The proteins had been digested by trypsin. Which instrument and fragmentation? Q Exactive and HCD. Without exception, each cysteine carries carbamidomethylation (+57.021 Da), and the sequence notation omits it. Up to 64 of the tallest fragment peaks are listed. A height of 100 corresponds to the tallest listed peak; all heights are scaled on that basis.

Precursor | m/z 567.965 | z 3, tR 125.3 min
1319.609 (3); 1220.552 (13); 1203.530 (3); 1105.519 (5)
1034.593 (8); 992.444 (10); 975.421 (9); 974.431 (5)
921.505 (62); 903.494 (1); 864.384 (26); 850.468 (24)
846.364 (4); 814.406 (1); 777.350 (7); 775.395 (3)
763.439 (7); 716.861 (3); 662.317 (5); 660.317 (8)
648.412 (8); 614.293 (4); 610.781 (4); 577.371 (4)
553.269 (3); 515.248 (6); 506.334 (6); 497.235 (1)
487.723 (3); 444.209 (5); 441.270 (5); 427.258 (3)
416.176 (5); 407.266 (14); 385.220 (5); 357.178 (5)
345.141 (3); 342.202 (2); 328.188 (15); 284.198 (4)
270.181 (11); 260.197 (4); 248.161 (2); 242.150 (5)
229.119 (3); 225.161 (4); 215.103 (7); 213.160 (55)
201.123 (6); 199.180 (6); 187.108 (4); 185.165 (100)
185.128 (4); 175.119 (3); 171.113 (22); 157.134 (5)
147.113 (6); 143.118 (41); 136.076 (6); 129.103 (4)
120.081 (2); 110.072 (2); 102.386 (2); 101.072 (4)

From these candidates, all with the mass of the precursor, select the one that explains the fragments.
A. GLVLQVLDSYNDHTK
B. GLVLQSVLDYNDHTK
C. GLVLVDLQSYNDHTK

C - GLVLVDLQSYNDHTK. Counting the matched b and y ions gives 11 for A, 10 for B and 16 for C.

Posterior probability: 0.99
Annotated peaks:
imm Q 101.072
imm H 110.072
y1-18 129.103
imm Y 136.076
a2 143.118
y1 147.113
b2 171.113
y2 248.161
b3 270.181
internal LVD 328.188
internal DLQ 357.178
y3 385.220
internal VLVD 427.258
internal LVDL 441.270
internal DLQS 444.209
y8-18^2 487.723
y9^2 553.269
y10^2 610.781
y5 614.293
y11^2 660.317
y12^2 716.861
y6 777.350
y7-18 846.364
y7 864.384
y8-18 974.431
y8-17 975.421
y8 992.444
y9 1105.519
y10-17 1203.530
y10 1220.552
y11 1319.609